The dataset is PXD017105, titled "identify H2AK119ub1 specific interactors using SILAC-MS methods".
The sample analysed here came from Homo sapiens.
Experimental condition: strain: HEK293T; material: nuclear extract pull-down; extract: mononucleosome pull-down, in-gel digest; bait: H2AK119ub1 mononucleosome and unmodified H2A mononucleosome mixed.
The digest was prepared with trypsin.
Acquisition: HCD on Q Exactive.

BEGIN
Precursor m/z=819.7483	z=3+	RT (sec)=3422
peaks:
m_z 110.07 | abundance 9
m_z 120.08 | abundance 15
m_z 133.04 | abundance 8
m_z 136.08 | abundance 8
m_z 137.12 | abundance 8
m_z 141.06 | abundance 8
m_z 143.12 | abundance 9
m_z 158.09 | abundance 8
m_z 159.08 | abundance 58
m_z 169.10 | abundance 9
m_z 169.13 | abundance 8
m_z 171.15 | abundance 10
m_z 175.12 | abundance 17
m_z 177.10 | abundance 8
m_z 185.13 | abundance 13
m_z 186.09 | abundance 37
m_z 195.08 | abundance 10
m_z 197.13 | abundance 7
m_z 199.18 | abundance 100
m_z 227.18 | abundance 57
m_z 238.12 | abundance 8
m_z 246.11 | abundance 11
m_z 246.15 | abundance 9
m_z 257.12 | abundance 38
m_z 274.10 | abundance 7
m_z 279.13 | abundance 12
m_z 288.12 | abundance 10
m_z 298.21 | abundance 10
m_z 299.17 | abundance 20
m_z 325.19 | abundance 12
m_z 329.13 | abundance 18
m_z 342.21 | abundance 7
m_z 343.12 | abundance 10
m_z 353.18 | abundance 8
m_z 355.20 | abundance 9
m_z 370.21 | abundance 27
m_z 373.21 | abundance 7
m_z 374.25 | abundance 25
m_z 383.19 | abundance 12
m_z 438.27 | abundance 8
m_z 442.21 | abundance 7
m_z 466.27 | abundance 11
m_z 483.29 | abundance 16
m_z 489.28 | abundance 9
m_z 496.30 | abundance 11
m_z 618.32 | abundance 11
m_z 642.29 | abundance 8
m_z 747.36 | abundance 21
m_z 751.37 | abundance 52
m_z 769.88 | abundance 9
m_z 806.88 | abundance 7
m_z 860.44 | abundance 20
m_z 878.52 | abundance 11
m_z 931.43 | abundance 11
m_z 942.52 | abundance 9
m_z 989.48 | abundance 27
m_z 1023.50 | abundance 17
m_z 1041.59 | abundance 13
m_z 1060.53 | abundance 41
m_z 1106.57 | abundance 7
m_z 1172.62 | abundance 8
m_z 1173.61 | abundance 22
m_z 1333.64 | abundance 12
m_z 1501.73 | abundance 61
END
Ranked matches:
1. IIANALSSE[+57.0215]PAC[+57.0215]LAEIEEDKAR: 70%
Labelled peaks: y1 (175.12), y2 (246.15), y3 (374.25), y4 (489.28), y5 (618.32), y6 (747.36), y7 (860.44), y8 (989.48), y9 (1060.53), y10 (1173.61), y11 (1333.64), y13 (1501.73), y13++ (751.37), y16++ (931.43), y18++ (1023.50), b2 (227.18), b3 (298.21), b5 (483.29), y1-NH3 (158.09), b5-NH3 (466.27), b11-H2O (1106.57), a2 (199.18), PA internal (169.10), IA internal (185.13), AN internal (186.09), SE[+57.0215]-CO internal (246.11), ANA internal (257.12), SE[+57.0215] internal (274.10), IAN internal (299.17), PAC[+57.0215] internal (329.13), IANA internal (370.21), PAC[+57.0215]L internal (442.21), PAC[+57.0215]LAE internal (642.29), C(cam) immonium (133.04)